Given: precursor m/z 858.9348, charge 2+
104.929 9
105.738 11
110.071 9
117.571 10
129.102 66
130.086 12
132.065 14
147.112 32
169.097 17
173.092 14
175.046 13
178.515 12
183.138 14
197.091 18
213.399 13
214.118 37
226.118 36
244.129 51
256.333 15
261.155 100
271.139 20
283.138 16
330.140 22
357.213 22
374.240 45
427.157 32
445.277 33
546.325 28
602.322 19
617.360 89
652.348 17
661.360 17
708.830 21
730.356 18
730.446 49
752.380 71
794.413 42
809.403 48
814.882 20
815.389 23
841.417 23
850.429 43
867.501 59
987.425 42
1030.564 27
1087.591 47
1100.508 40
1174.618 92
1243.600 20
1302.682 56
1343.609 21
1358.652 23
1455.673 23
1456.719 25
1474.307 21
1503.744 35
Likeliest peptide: VNGGSGASGYHIATALNK
Assignment confidence: 99%
PTMs: none | Formula: C73H117N23O25 | Calculated monoisotopic mass: 1715.8591 Da | Precursor mass error: -2.4 ppm | Matched intensity: 69% | Backbone bonds with an ion: 15 of 17 | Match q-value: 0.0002 | Observed mass: 1715.855 Da | Termini: one end was not made by the enzyme
What each peak is:
104.929 9 ?
105.738 11 ?
110.071 9 immonium H
117.571 10 ?
129.102 66 y1-H2O+
130.086 12 y1-NH3+
132.065 14 ?
147.112 32 y1+
169.097 17 ?
173.092 14 int(AT)
175.046 13 ?
178.515 12 ?
183.138 14 ?
197.091 18 b2-NH3+
213.399 13 ?
214.118 37 b2+
226.118 36 ?
244.129 51 y2-NH3+
256.333 15 ?
261.155 100 y2+
271.139 20 b3+
283.138 16 ?
330.140 22 ?
357.213 22 y3-NH3+
374.240 45 y3+
427.157 32 ?
445.277 33 y4+
546.325 28 y5+
602.322 19 ?
617.360 89 y6+
652.348 17 ?
661.360 17 ?
708.830 21 ?
730.356 18 ?
730.446 49 y7+
752.380 71 y16++
794.413 42 ?
809.403 48 y17++
814.882 20 ?
815.389 23 ?
841.417 23 ?
850.429 43 p-NH3++
867.501 59 y8+
987.425 42 b11+
1030.564 27 y9+
1087.591 47 y10+
1100.508 40 b12+
1174.618 92 y11+
1243.600 20 ?
1302.682 56 y13+
1343.609 21 ?
1358.652 23 ?
1455.673 23 ?
1456.719 25 b16+
1474.307 21 ?
1503.744 35 y16+

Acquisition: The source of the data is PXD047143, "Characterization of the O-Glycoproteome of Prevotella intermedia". The specimen is from Prevotella intermedia ATCC 25611 = DSM 20706. The sample: strain: ATCC 25611. The digest was prepared with trypsin. The instrument used was Orbitrap Fusion Lumos.